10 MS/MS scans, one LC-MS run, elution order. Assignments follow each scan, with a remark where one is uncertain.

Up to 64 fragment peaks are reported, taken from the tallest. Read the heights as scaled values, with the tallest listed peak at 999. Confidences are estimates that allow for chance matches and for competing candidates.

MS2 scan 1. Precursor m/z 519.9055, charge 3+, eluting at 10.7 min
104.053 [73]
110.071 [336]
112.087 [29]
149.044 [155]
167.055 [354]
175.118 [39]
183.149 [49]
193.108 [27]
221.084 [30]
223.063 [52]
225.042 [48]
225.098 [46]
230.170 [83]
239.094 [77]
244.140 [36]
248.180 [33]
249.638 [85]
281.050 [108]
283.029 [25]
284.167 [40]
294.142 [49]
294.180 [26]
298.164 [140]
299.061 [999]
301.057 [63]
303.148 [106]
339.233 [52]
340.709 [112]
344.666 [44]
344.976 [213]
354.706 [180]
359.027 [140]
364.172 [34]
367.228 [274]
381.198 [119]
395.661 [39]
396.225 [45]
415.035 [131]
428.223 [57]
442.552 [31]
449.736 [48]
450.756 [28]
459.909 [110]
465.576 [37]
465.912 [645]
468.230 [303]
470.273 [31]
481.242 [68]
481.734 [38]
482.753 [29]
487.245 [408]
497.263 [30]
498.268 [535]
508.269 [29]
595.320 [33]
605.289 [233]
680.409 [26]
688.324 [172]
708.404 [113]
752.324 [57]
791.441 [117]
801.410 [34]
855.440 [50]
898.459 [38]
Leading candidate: (tmt)-HMPLM(ox)HSHS(ph)R (fairly confident)
Intensity explained: 46%
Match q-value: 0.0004
Organism: Danio rerio
Peak annotations:
498.268,b2
487.245,precursor-H3PO4+++
110.071,Imm-H
468.230,y4-H3PO4
367.228,b1
605.289,y5-H3PO4
354.706,b4++
298.164,b3++
381.198,y3-H3PO4
791.441,b5-CH4SO
708.404,b4
303.148,y5-H3PO4++
249.638,b2++
230.170,whole tag
104.053,Imm-M
752.324,y6-H3PO4
428.223,b5++
339.233,a1
855.440,b5
225.098,int. HS
175.118,y1
481.734,y8-H3PO4++
244.140,y2-H3PO4
595.320,b3
470.273,a2
112.087,Imm-R-NH3
680.409,a4

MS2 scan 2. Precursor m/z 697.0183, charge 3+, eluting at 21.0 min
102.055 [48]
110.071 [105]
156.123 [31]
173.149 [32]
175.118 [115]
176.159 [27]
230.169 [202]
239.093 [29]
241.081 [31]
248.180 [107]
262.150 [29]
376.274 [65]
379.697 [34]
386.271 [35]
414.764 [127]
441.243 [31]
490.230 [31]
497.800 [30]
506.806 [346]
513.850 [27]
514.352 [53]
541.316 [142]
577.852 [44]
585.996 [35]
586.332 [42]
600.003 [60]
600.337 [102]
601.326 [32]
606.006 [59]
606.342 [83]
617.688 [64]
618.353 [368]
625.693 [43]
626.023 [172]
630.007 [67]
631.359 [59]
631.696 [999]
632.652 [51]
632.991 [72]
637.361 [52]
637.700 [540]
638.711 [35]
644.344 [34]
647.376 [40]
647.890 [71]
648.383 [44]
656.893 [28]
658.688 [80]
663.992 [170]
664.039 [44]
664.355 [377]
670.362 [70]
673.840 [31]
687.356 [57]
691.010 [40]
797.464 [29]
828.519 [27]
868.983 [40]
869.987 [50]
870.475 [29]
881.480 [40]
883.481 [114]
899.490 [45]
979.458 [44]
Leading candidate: (tmt)-RYS(ph)PPS(ph)PSPAQK(tmt)R (leaning); (tmt)-RYS(ph)PPSPS(ph)PAQK(tmt)R (doubtful)
The doubt is over which residue is modified.
Organism: Danio rerio
Peak annotations for the leading candidate:
664.355,precursor-H3PO4+++
618.353,b3-H3PO4
506.806,y7++
230.169,whole tag
541.316,y8-H3PO4++
414.764,y5++
175.118,y1
687.356,y10++
979.458,b6-H3PO4
691.010,precursor-H2O+++
386.271,b1
490.230,b6-H3PO4++
497.800,y7-H2O++
828.519,y5

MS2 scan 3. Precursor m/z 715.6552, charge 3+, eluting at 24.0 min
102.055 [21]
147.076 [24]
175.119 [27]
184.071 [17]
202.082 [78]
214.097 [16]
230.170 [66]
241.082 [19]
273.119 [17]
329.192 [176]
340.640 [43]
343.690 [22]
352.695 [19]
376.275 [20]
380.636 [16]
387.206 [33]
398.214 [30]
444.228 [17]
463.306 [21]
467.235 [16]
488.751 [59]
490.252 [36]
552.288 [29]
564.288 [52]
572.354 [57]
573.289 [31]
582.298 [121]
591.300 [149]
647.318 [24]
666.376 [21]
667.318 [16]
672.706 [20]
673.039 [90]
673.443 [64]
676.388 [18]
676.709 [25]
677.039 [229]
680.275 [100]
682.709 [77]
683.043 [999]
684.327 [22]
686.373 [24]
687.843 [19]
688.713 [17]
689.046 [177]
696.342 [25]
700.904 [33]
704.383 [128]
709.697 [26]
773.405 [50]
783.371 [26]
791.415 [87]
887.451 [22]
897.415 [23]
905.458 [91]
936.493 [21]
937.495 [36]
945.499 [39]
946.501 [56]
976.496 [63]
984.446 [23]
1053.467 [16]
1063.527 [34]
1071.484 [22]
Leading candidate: (tmt)-METISNASSNSNPSS(ph)PGR (fairly confident)
Intensity explained: 36%
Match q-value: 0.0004
Organism: Danio rerio
Peak annotations:
329.192,y3
591.300,b3
704.383,b4
582.298,y6-H3PO4
680.275,y6
905.458,b6
791.415,b5
230.170,whole tag
976.496,b7
773.405,b5-H2O
340.640,y6++
490.252,b2
1063.527,b8
573.289,b3-H2O
398.214,y4-H3PO4
175.119,y1
783.371,y8-H3PO4
696.342,y7-H3PO4
686.373,b4-H2O
897.415,y9-H3PO4
984.446,y10-H3PO4
1071.484,y11-H3PO4
887.451,b6-H2O
102.055,Imm-E
676.388,a4
273.119,int. SNA

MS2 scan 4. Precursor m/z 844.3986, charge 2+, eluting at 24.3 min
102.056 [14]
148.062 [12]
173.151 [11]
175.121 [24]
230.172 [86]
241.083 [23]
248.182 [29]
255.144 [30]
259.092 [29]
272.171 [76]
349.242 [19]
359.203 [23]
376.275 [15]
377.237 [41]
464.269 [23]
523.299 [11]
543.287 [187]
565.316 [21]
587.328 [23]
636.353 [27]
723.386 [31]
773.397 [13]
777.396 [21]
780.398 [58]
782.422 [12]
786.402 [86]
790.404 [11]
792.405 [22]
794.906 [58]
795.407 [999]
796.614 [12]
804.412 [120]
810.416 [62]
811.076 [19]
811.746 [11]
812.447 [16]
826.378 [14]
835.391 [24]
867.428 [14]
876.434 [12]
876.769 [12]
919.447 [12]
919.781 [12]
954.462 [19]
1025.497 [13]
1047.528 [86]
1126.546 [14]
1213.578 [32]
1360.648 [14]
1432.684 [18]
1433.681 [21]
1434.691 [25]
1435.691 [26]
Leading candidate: (tmt)-FSTASSPAS(ph)PSSPR (confident)
Intensity explained: 74%
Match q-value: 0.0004
Organism: Danio rerio
Peak annotations:
795.407,precursor-H3PO4++
543.287,y5
230.172,whole tag
1047.528,b9-H3PO4
272.171,y2
810.416,b6
780.398,y8-H3PO4
377.237,b1
1213.578,y13-H3PO4
723.386,b5
255.144,y2-NH3
636.353,b4
835.391,precursor-H2O++
175.121,y1
464.269,b2
359.203,y3
792.405,b6-H2O
565.316,b3
349.242,a1
954.462,y10-H3PO4
867.428,y9-H3PO4
1126.546,y12-H3PO4
1025.497,y11-H3PO4
782.422,a6

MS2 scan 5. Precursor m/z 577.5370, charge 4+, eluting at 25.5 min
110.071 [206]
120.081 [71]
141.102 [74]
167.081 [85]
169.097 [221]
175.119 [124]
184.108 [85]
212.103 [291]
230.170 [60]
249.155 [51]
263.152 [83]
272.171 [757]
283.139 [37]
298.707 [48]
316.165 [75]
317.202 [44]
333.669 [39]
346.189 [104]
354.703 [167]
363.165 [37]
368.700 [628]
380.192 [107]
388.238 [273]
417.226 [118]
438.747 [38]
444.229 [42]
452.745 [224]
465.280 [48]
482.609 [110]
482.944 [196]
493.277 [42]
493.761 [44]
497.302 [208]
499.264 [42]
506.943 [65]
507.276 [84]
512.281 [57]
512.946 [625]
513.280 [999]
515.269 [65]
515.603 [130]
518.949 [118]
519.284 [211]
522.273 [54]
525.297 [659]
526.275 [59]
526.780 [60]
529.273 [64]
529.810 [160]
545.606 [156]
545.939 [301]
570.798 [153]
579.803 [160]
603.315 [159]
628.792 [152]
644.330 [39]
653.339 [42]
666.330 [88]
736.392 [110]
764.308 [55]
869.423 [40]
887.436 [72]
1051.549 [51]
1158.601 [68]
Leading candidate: (tmt)-SAHPNPAFPGPAGIHTSS(ph)PR (fairly confident); (tmt)-SAHPNPAFPGPAGIHTS(ph)SPR (doubtful)
The doubt is over which residue is modified.
Intensity explained: 56%
Organism: Danio rerio
Peak annotations for the leading candidate:
272.171,y2
525.297,b3
368.700,b5++
212.103,int. PN
388.238,b2
452.745,b7++
169.097,int. PA
497.302,a3
110.071,Imm-H
579.803,y12-H3PO4++
603.315,b10++
628.792,y12++
175.119,y1
417.226,b6++
736.392,b5
380.192,int. PNPA
666.330,y6-H3PO4
184.108,int. PN-CO
263.152,b3++
316.165,int. PAF
141.102,int. PA-CO
120.081,Imm-F
1158.601,y12-H3PO4
529.273,y5-H3PO4
526.780,b8++ isotope
230.170,whole tag
526.275,b8++
764.308,y6
1051.549,b8
317.202,b1
653.339,y13-H3PO4++
444.229,b7-NH3++
493.277,int. PGPAGI
333.669,y6-H3PO4++
283.139,int. NPA

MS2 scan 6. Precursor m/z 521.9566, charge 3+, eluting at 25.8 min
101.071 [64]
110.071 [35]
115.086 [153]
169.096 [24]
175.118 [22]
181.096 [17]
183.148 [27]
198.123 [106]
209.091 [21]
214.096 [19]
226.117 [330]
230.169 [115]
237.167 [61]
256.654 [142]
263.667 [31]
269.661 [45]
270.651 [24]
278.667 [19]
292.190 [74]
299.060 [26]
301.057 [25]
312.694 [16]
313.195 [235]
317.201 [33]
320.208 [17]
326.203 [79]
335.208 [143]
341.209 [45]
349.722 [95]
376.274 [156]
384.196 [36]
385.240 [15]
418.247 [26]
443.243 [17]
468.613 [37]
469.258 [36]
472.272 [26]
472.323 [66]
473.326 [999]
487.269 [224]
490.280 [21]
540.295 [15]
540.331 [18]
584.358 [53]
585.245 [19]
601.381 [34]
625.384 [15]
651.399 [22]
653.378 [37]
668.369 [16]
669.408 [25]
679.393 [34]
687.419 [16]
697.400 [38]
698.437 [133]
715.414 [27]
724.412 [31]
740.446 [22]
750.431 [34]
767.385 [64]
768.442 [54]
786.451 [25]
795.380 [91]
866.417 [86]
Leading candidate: (tmt)-STS(ph)PIAPQPK(tmt) (confident)
Intensity explained: 62%
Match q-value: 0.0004
Organism: Danio rerio
Peak annotations:
473.326,y2
226.117,int. PQ
487.269,b3-H3PO4
376.274,y1
698.437,y4
230.169,whole tag
198.123,int. PQ-CO
349.722,y4++
795.380,b5
866.417,b6
101.071,Imm-Q
767.385,a5
237.167,y2++
768.442,b6-H3PO4
584.358,y3-NH3
341.209,y4-NH3++
697.400,b5-H3PO4
601.381,y3
317.201,b1
418.247,b2
169.096,int. AP
585.245,b3
385.240,y5++

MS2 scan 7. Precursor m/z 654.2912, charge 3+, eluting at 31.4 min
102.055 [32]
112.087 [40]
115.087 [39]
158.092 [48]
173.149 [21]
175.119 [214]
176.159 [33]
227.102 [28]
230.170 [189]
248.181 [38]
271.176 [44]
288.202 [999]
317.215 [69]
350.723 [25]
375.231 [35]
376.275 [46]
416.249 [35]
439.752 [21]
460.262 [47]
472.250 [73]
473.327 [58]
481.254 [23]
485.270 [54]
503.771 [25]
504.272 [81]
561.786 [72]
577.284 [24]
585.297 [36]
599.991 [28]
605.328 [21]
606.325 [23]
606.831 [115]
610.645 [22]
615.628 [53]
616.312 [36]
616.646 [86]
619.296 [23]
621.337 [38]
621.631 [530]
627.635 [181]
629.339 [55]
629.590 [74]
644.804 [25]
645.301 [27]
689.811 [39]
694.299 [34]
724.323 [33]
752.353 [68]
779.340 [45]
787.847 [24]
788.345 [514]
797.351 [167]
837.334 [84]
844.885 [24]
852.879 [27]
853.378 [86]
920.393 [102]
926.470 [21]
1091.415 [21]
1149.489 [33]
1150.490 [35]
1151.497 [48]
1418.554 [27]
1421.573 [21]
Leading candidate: (tmt)-WS(ph)TSGGRPEMC(cam)DLR (fairly confident)
Intensity explained: 60%
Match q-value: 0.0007
Organism: Danio rerio
Peak annotations:
288.202,y2
621.631,precursor-H3PO4+++
788.345,b12-H3PO4++
175.119,y1
230.170,whole tag
920.393,y7
837.334,b12++
472.250,b7-H3PO4++
485.270,b2-H3PO4
158.092,y1-NH3
271.176,y2-NH3
112.087,Imm-R-NH3
689.811,y12++
585.297,b9-H3PO4++
416.249,b1
694.299,y5
724.323,y13-H3PO4++
102.055,Imm-E
227.102,int. PE
844.885,b13-H3PO4++

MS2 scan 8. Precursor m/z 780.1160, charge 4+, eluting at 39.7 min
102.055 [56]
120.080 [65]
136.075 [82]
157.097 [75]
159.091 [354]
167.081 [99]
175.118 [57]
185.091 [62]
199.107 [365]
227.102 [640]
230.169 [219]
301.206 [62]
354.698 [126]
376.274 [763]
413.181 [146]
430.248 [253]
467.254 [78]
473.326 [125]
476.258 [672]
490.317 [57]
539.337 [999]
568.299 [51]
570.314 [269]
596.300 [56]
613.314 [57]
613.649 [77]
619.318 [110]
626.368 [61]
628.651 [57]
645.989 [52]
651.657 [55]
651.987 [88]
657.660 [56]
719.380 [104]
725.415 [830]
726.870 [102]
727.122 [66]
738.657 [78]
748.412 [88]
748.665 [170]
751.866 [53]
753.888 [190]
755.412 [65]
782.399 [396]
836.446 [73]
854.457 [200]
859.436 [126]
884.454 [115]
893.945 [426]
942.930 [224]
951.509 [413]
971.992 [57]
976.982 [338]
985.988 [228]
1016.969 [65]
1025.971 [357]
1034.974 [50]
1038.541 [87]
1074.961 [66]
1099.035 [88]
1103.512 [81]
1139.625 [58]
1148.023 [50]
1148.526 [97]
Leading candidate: (tmt)-AEPVEEVRPSNS(ph)GPGS(ph)PSPEWYK(tmt) (leaning); (tmt)-AEPVEEVRPS(ph)NSGPGS(ph)PSPEWYK(tmt) (doubtful)
The doubt is over which residue is modified.
Organism: Danio rerio
Peak annotations for the leading candidate:
539.337,y2
725.415,y3
376.274,y1
476.258,y5++
227.102,int. EP
951.509,y5
782.399,b13-H3PO4++
199.107,int. EP-CO
159.091,Imm-W
570.314,b8++
430.248,b2
942.930,b16-H3PO4++
230.169,whole tag
854.457,y4
753.888,b12-H3PO4++
413.181,int. PEW
859.436,b15-H3PO4++
354.698,y3-NH3++
884.454,b6
719.380,b11++
167.081,int. PS-H2O
1148.526,b20-H3PO4++ isotope
1038.541,y6
136.075,Imm-Y
467.254,y5-H2O++
157.097,int. PS-CO
836.446,y4-H2O
1074.961,b18-H2O++
755.412,b5
185.091,int. PS
301.206,b1
626.368,b4
1139.625,b8
102.055,Imm-E
568.299,y7++
1148.023,b20-H3PO4++
1034.974,b18-H3PO4++

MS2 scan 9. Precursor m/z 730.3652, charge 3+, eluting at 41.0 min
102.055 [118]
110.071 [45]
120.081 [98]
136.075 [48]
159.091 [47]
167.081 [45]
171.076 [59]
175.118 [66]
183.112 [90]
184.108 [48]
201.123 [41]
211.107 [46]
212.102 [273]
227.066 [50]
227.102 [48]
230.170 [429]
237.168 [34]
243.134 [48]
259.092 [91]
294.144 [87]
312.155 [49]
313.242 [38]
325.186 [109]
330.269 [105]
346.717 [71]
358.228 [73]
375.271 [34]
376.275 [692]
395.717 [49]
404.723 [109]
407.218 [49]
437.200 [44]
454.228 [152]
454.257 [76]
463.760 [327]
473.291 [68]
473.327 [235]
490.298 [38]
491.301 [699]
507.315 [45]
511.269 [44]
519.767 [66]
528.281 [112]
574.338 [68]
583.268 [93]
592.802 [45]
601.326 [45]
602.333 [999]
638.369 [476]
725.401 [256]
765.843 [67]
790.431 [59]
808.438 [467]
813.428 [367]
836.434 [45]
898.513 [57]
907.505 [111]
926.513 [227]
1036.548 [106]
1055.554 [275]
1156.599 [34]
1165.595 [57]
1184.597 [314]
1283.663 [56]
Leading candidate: (ac)-SDK(tmt)PNLEEVT(ph)SFDK(tmt) (fairly confident)
Intensity explained: 82%
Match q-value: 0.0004
Organism: Danio rerio
Peak annotations:
602.333,b3
491.301,y2
376.275,y1
638.369,y3
808.438,y5-H3PO4
230.170,whole tag
813.428,b5
463.760,b6++
1184.597,b8
1055.554,b7
212.102,int. PN
725.401,y4
926.513,b6
454.228,int. PNLE
102.055,a1
528.281,b7++
907.505,y6-H3PO4
404.723,y5-H3PO4++
325.186,int. PNL
1036.548,y7-H3PO4
120.081,Imm-F
583.268,int. PNLEE
259.092,int. EE
454.257,y6-H3PO4++
574.338,a3
473.291,y2-H2O
519.767,b7-NH3++
1165.595,y8-H3PO4
898.513,a6
1283.663,b9
227.066,b2-H2O
407.218,b5++
243.134,int. LE
184.108,int. PN-CO
592.802,b8++
1156.599,a8

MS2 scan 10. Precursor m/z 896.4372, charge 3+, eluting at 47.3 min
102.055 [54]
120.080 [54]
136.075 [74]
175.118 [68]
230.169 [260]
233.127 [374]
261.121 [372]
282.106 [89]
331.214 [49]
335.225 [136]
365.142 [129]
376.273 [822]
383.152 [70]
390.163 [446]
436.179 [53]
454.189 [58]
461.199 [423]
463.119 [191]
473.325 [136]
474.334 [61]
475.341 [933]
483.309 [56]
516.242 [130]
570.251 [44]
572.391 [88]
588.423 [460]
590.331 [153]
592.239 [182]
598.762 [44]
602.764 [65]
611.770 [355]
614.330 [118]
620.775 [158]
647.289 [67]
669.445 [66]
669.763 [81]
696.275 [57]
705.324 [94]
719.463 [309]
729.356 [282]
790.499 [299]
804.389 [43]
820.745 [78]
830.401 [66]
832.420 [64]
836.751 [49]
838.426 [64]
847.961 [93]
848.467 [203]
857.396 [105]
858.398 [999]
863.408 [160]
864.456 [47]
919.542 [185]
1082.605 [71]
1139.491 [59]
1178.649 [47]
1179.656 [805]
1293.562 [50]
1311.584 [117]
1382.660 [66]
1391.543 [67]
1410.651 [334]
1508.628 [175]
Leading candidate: (tmt)-TGPEDEPS(ph)DTAVPYEAMIVK(tmt) (confident)
Intensity explained: 72%
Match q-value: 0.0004
Organism: Danio rerio
Peak annotations:
858.398,b6
475.341,y2
376.273,y1
1179.656,y8
588.423,y3
390.163,int. PYE
461.199,int. PYEA
233.127,int. PY-CO
261.121,int. PY
1410.651,b12-H3PO4
719.463,y4
790.499,y5
729.356,b5
230.169,whole tag
919.542,y6
592.239,int. PYEAM
1508.628,b12
590.331,y8++
614.330,b4
1311.584,b11-H3PO4
705.324,int. PYEAMI
136.075,Imm-Y
1082.605,y7
1391.543,b11-H2O
830.401,a6
1139.491,b9-H3PO4
102.055,Imm-E
331.214,b1

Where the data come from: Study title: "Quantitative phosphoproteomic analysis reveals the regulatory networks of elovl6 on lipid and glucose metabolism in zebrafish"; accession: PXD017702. The sample originates from Danio rerio. Peptides were generated by digestion with trypsin. These are HCD spectra acquired on Q Exactive Plus.